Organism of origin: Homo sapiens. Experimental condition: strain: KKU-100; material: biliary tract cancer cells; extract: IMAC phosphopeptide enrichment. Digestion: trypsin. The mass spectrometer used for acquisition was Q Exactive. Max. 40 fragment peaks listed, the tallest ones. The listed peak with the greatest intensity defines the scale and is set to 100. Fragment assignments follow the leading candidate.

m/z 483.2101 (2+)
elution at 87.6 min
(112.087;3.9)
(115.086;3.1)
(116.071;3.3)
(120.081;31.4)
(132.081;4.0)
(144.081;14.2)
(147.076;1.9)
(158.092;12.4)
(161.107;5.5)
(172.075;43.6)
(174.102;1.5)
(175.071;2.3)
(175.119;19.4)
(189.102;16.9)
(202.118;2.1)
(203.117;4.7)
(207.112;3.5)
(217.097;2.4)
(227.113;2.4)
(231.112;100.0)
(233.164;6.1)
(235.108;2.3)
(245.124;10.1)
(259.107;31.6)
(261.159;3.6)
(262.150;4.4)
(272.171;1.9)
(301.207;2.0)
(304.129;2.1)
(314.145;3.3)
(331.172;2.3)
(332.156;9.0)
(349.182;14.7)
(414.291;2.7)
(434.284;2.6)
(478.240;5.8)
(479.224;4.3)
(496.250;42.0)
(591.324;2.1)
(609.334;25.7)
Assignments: 112.087 imm(R-NH3) | 120.081 imm(F) | 147.076 int SS-CO | 158.092 y1-NH3 | 175.071 int SS | 175.119 y1 | 207.112 int FS-CO | 217.097 int FS-H2O | 233.164 int FL-CO | 235.108 int FS | 245.124 y2-NH3 | 259.107 b2-H3PO4 | 261.159 int FL | 262.150 y2 | 331.172 y3-H2O | 332.156 y3-NH3 | 349.182 y3 | 478.240 y4-H2O | 479.224 y4-NH3 | 496.250 y4 | 591.324 y5-H2O | 609.334 y5
Leading candidate: [+42.0106]-S[+79.9663]FLFSSR [99%]
Modified residues: acetylation on the N-terminus and phosphorylation on S1; Calculated monoisotopic mass: 964.4055 Da; Error: +0.1 ppm; Explained intensity: 53%; Bond coverage: 5 of 6; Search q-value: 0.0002; Measured neutral mass: 964.406 Da; Order taken from the database: S1-F2